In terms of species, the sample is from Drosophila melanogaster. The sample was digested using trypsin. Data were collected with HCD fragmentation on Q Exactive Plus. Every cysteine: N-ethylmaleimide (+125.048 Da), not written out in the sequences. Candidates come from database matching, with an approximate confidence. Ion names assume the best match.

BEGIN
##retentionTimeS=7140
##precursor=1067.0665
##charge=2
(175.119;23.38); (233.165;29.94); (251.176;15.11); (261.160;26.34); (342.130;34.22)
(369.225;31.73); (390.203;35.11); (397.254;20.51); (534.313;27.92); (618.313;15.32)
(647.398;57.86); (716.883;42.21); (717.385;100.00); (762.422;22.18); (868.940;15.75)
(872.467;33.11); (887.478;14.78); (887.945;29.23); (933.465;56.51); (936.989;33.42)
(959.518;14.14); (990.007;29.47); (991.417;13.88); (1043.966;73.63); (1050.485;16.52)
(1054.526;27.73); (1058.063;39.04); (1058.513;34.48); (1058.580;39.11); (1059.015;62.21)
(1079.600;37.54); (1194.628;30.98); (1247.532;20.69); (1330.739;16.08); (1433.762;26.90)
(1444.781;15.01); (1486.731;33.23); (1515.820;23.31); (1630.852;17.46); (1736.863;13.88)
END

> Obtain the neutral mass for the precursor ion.
2132.118 Da, which is the difference m/z − 1.00728 multiplied by 2.

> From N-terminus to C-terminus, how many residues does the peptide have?
Its length is 18 residues.

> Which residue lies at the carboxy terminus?
It is lysine (K).

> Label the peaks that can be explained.
397.254	y3
534.313	y4
647.398	y5
762.422	y6
1079.600	y9
1194.628	y10
1330.739	y11
1444.781	y12
1515.820	y13
1630.852	y14
872.467	y15++
936.989	y16++
261.160	b2
390.203	b3
618.313	b5
1054.526	b9
1486.731	b13
1736.863	b15
868.940	b15++
933.465	b16++
990.007	b17++
233.165	a2
1058.063	precursor-H2O++

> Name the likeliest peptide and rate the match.
FIELDANK(+8.01)DGFIDLHELK(+8.01)
Probability: 0.99

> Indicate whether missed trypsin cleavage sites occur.
None present.

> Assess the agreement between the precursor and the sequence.
The calculated value is m/z 1067.0635, and the resulting error is +2.8 ppm.

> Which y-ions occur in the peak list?
y3, y4, y5, y6, y9, y10, y11, y12, y13, y14, y15 and y16.